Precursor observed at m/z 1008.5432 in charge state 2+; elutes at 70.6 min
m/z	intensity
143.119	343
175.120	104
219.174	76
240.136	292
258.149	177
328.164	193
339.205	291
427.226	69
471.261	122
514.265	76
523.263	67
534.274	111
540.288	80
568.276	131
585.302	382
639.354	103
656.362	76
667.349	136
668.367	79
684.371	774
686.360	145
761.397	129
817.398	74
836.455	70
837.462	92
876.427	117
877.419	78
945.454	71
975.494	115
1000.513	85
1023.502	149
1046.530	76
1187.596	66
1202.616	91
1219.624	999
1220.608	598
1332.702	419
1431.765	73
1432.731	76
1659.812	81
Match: (cam)-ISVNNVLPVFDNLMQQK
Estimated confidence: likely
Observed mass: 2015.072 Da
Fragment ions: 143.119 is a(1), 240.136 is b(2)-H2O, 258.149 is b(2), 328.164 is internal-VNN, 339.205 is b(3)-H2O, 471.261 is b(4), 534.274 is y(4), 568.276 is b(5)-NH3, 585.302 is b(5), 667.349 is b(6)-NH3, 684.371 is b(6), 761.397 is y(6), 876.427 is y(7), 1023.502 is y(8), 1202.616 is y(10)-NH3, 1219.624 is y(10), 1332.702 is y(11), 1431.765 is y(12)

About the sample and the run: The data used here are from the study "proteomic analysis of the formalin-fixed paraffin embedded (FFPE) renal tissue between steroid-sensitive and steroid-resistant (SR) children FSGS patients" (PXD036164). Derived from Homo sapiens. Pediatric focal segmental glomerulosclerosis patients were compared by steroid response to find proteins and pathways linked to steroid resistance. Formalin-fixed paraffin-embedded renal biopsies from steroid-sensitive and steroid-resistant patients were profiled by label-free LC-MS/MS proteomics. Recorded for this sample: material: kidney biopsy, formalin-fixed paraffin-embedded; clinical group: focal segmental glomerulosclerosis (children). The sample was digested using trypsin. The spectra come from Q Exactive HF, and fragmentation was by HCD.